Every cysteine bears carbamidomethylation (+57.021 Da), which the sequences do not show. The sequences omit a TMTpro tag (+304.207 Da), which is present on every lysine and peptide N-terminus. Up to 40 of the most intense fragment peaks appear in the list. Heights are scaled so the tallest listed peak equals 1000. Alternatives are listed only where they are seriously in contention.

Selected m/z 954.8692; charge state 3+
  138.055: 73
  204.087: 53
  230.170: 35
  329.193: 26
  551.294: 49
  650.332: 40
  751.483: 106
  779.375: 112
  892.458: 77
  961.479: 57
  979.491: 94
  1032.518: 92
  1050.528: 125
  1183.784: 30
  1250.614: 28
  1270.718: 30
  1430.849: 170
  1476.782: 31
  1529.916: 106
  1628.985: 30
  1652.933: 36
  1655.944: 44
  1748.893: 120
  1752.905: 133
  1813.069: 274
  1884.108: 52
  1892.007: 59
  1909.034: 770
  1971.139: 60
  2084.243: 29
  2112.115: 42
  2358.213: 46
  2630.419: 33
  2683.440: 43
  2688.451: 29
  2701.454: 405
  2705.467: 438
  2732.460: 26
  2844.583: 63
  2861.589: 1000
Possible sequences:
1. SEEELSAPSVVSCKPLVLGPR, 0.99
Modifications: only the fixed ones
Molecular formula: C113[13C]14H214N28[15N]4O39S
Error: +1.4 ppm
Bonds covered: 11 of 20
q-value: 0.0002
Taxon: Rattus norvegicus
Neutral mass: 2861.586 Da
Annotation: 329.193 y3+; 650.332 b3+; 751.483 y7+; 779.375 b4+; 892.458 b5+; 961.479 b6-H2O+; 979.491 b6+; 1032.518 b7-H2O+; 1050.528 b7+; 1183.784 y8+; 1430.849 y10+; 1529.916 y11+; 1628.985 y12+; 1813.069 y14+; 1884.108 y15+; 1971.139 y16+; 2112.115 b14+

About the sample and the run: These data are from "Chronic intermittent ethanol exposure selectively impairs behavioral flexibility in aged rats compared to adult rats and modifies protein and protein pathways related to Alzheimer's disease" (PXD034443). Sample: Rattus norvegicus. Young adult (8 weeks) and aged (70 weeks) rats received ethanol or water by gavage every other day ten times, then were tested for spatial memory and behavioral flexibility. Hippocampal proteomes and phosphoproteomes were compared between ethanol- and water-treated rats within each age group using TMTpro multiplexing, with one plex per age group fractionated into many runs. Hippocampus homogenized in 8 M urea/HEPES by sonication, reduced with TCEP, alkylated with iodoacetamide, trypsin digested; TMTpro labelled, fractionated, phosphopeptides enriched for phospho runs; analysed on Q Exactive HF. Conditions of this sample: material: hippocampus; time: aged (70 weeks old at start); tmt mix: ethanol gavage and water gavage rats; fraction: 4. The enzyme used for digestion was trypsin. Acquired on Q Exactive HF.